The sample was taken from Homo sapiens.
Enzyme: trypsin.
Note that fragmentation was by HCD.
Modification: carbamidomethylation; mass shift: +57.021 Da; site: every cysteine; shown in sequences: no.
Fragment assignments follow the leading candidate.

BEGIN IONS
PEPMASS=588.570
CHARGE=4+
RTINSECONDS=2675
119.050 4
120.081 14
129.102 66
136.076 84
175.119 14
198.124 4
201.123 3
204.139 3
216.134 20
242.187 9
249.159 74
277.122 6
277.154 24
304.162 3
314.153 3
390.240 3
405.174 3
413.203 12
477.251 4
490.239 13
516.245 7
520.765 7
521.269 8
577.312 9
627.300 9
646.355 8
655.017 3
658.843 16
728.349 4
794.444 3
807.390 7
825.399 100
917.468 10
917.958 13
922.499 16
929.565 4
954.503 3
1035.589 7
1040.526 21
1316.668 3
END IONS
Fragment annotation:
175.119: y1 +R
304.162: y2 +E
490.239: y3 +W
627.300: y4 +H
314.153: y4^2
728.349: y5 +T
825.399: y6 +P
413.203: y6^2
477.251: y7^2 +K
1040.526: y8 +S
520.765: y8^2
577.312: y9^2 +L
1316.668: y10 +Y
658.843: y10^2
917.468: y14^2
277.154: b2 +YL
390.240: b3 +L
794.444: b6 +KFE
922.499: b7 +Q
1035.589: b8 +I
807.390: y6-H2O
249.159: a2
198.124: int(SK-H2O)
201.123: int(LS)
216.134: int(SK)
242.187: int(LK)
405.174: int(FEQ)
120.081: immonium F
136.076: immonium Y
521.269: y8^2 M+1
Sequence: YLLKFEQIYLSKPTHWER (prob. 0.99)
Matched intensity: 81%
Backbone bonds with an ion: 15 of 17
Protein: DNA-directed RNA polymerase II subunit RPB2 (POLR2B, P30876)
Taxon: Homo sapiens
Observed mass: 2350.251 Da
Order taken from the database: Y1-L2, F5-E6